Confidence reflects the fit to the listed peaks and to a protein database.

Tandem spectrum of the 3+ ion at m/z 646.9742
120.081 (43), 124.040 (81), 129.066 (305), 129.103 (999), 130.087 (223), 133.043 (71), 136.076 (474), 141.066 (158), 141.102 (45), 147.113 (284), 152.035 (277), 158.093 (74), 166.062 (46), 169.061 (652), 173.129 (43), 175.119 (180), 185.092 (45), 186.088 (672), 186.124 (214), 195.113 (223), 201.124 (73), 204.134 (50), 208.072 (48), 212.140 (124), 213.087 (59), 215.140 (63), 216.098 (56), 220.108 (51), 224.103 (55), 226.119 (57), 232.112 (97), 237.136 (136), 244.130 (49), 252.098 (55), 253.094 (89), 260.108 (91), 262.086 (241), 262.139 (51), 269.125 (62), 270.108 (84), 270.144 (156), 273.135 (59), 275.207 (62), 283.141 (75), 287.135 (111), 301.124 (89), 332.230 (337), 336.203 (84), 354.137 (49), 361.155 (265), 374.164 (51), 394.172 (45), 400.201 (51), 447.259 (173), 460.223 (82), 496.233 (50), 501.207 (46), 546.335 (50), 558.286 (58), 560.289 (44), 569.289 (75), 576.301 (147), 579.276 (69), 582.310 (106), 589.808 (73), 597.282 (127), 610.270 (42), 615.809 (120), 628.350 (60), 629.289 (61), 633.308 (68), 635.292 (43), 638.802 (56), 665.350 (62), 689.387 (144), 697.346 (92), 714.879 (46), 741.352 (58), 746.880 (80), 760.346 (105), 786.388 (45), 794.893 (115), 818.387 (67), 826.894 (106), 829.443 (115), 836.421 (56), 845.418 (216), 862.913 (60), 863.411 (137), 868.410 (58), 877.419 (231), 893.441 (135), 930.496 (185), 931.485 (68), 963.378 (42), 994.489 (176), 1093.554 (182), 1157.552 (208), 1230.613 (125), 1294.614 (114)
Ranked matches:
1. GQTC(+57.02)VVHYTGM(+15.99)LEDGKK (prob. 0.99)
Chemical formula: C81H131N23O28S2 | Monoisotopic mass: 1937.8975 Da | Error: +1.7 ppm | Share of listed intensity explained: 60% | Cleavages seen: 15 of 16 | Observed mass: 1937.901 Da
Identified fragments:
* 129.103 = y1-18
* 130.087 = y1-17
* 133.043 = imm C(cam)
* 136.076 = imm Y
* 147.113 = y1
* 158.093 = a2
* 169.061 = b2-17
* 186.088 = b2
* 269.125 = b3-18
* 270.108 = b3-17
* 275.207 = y2
* 287.135 = b3
* 332.230 = y3
* 336.203 = int. VVH
* 361.155 = int. TC(+57.02)V
* 400.201 = int. VHY
* 447.259 = y4
* 460.223 = int. TC(+57.02)VV
* 496.233 = int. C(+57.02)VVH
* 558.286 = y5-18
* 576.301 = y5
* 579.276 = y10^2
* 638.802 = y11-18^2
* 665.350 = y12-64^2
* 689.387 = y6
* 697.346 = y12^2
* 714.879 = y13-64^2
* 746.880 = y13^2
* 794.893 = y14-64^2
* 818.387 = y14-17^2
* 826.894 = y14^2
* 829.443 = y8-64
* 836.421 = y7
* 845.418 = y15-64^2
* 868.410 = y15-18^2
* 877.419 = y15^2
* 893.441 = y8
* 930.496 = y9-64
* 994.489 = y9
* 1093.554 = y10-64
* 1157.552 = y10
* 1230.613 = y11-64
* 1294.614 = y11

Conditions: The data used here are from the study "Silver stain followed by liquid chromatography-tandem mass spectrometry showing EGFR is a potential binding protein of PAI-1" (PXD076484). The biological material was derived from Homo sapiens. Experimental condition: strain: Panc-1; material: pancreatic ductal adenocarcinoma cells; treatment: pull-down with bait Flag-PAI-1; extract: anti-Flag immunoprecipitate. Peptides were produced with trypsin as the protease. Which instrument and fragmentation? Q Exactive Plus and HCD.